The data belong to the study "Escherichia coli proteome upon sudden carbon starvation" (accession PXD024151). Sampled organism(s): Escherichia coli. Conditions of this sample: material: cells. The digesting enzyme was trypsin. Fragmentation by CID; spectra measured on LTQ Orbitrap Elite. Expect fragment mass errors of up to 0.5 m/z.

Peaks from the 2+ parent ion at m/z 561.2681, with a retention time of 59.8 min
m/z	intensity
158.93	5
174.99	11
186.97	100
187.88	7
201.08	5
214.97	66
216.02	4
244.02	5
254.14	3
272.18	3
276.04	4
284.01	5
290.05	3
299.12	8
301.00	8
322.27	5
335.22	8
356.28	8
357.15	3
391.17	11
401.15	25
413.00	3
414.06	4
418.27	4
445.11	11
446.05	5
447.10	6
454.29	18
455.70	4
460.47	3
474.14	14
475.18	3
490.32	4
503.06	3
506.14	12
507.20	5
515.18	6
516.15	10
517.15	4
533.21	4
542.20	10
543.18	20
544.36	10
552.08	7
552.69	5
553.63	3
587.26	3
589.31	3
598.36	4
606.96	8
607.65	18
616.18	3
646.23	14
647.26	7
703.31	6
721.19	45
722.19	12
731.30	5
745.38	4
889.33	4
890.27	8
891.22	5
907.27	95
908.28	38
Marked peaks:
174.99  y1
290.05  y2
391.17  y3
506.14  y4
721.19  y6
907.27  y7
454.29  y7 2+
214.97  b2
401.15  b3
515.18  b4
616.18  b5
731.30  b6
889.33  y7-H2O
890.27  y7-NH3
445.11  y7-H2O 2+
186.97  a2
158.93  imm W
507.20  y4 iso1
722.19  y6 iso1
891.22  y7-NH3 iso1
908.28  y7 iso1
Peptide candidates:
#1 TLWNTDTDR (0.99)
Modifications: none | Precursor mass error: +6.0 ppm | Share of listed intensity explained: 64% | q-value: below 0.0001 | Protein: Lipopolysaccharide export system permease protein LptF (lptF, P0AFA0) | Taxon: Escherichia coli | Precursor neutral mass: 1120.522 Da | Order not shown by the fragments: T1-L2